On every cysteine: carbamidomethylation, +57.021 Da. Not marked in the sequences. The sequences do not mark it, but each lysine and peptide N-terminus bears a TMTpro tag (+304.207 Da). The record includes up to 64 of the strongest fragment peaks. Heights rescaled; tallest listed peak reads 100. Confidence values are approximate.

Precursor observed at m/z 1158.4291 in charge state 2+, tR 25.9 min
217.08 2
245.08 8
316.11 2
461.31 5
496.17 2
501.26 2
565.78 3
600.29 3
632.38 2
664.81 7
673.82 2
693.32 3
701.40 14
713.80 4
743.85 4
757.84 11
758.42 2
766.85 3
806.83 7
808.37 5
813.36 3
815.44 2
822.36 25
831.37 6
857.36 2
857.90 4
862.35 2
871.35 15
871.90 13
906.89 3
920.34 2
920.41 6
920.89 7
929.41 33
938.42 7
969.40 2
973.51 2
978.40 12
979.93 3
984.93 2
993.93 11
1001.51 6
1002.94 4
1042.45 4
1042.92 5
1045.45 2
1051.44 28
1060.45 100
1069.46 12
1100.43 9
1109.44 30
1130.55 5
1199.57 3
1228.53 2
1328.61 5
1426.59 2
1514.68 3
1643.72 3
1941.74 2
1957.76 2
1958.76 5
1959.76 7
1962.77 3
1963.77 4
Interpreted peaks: precursor-H3PO4++ (1109.44), b15-H3PO4++ (871.35), b5-H3PO4 (701.40), b17-H3PO4++ (978.40), y2-H2O (245.08), b16-H3PO4++ (920.89), b14-H3PO4++ (806.83), b9-H3PO4 (1001.51), b18-H3PO4++ (1042.92), b10-H3PO4 (1130.55), b1 (461.31), b12-H3PO4++ (713.80), b10-H3PO4++ (565.78), b6-H3PO4 (758.42), b10 (1228.53), internal-GEE (316.11), b7-H3PO4 (815.44), b4 (632.38), b15++ (920.34), b12-H3PO4 (1426.59), b9-H3PO4++ (501.26)
What it could be:
* RGGGS[Phospho]GGGEES[Phospho]EGEEVDED | near certain, 99%
Formula: C77[13C]7H133N23[15N]2O47P2; Error: +0.0 ppm; Intensity explained: 27%; Cleavages seen: 4 of 18; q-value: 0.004; Source protein: Transcriptional regulator protein Pur-beta (PURB, Q96QR8); Protein's organism: Homo sapiens; Neutral mass: 2314.844 Da

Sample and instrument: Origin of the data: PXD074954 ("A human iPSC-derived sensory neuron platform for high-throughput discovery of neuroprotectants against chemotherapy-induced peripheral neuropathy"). Sample origin: Homo sapiens. Recorded for this sample: run type: fraction series; extract: Fe-NTA phosphopeptide enrichment; fraction: 5. Peptides were produced with trypsin as the protease. MS/MS on Orbitrap Ascend, fragmentation by HCD.